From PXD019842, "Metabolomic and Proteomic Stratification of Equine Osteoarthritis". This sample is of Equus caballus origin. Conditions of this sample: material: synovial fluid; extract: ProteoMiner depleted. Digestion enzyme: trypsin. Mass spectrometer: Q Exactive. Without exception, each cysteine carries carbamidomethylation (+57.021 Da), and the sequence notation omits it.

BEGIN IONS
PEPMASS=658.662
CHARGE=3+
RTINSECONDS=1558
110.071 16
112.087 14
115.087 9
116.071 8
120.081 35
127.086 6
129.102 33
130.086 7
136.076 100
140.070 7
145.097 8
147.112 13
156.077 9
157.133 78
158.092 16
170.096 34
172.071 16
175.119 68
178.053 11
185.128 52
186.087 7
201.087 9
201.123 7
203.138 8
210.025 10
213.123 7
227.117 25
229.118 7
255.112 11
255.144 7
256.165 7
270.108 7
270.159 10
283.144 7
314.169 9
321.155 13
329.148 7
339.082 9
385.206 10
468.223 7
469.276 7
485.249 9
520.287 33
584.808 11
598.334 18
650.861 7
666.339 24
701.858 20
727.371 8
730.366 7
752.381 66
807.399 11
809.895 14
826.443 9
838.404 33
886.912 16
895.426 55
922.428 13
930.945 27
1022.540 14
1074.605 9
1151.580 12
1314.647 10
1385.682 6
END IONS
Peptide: LANGDTAYEGRVEIFYR (prob. 0.99)
Chemical formula: C88H132N24O28
Monoisotopic mass: 1972.9643 Da
Intensity explained: 71%
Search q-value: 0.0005
From protein: Galectin-3-binding protein (LGALS3BP, A0A3Q2I8H8)
Measured neutral mass: 1972.964 Da
Order not fixed by the main ion series: G10-R11, F15-Y16
Peak annotations: [(136.076, "imm(Y)"), (157.133, "a2"), (175.119, "y1"), (752.381, "y12^2+"), (895.426, "y15^2+"), (185.128, "b2"), (120.081, "imm(F)"), (520.287, "y8^2+"), (838.404, "y14^2+"), (930.945, "y16^2+"), (666.339, "y10^2+"), (701.858, "y11^2+"), (598.334, "y4"), (886.912, "y15-NH3^2+"), (158.092, "y1-NH3"), (172.071, "internal NG"), (809.895, "y13^2+"), (1022.540, "y8-NH3"), (112.087, "imm(R-NH3)"), (321.155, "y2-NH3"), (922.428, "y16-NH3^2+"), (1151.580, "y9-NH3"), (584.808, "y9^2+"), (1314.647, "y10-NH3"), (826.443, "y6"), (485.249, "y3"), (727.371, "y5"), (201.123, "internal VE-CO"), (186.087, "internal AN"), (229.118, "internal VE"), (468.223, "y3-NH3"), (1385.682, "y11-NH3")]